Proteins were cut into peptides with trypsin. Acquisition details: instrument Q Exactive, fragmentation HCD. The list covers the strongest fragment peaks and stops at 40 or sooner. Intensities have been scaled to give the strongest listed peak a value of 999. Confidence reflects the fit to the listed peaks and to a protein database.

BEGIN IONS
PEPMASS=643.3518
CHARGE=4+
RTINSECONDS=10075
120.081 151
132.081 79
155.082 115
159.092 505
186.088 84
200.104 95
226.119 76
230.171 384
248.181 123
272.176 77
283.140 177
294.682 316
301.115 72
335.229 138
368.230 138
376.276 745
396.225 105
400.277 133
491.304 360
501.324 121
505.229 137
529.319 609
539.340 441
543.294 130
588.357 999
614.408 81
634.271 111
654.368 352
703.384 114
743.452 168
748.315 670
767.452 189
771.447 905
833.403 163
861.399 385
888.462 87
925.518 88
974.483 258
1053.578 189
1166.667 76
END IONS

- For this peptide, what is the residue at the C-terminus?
  K, that is, lysine.

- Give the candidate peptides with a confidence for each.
  [TMT6plex]-GLELEPGAGLFVAQAGGADPDK[TMT6plex] (very strong, 99%)

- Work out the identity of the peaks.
  y1 = 376.276 | y2 = 491.304 | y3 = 588.357 | y3 2+ = 294.682 | y4 = 703.384 | y7 = 888.462 | b2 = 400.277 | b3 = 529.319 | b5 = 771.447 | b7 = 925.518 | b9 = 1053.578 | b10 = 1166.667 | a3 = 501.324 | a5 = 743.452 | internal PG = 155.082 | internal GAG = 186.088 | internal AQ = 200.104 | internal PGA = 226.119 | internal PGAG = 283.140 | internal GGAD = 301.115 | internal PGAGL = 396.225 | internal PGAGLF = 543.294 | immonium F = 120.081 | tag ion = 230.171

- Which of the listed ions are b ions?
  b2, b3, b5, b7, b9 and b10.

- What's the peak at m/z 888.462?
  Ion: y7. m/z: 888.462. Corresponds to the last 7 residues (GGADPDK), charge 1+.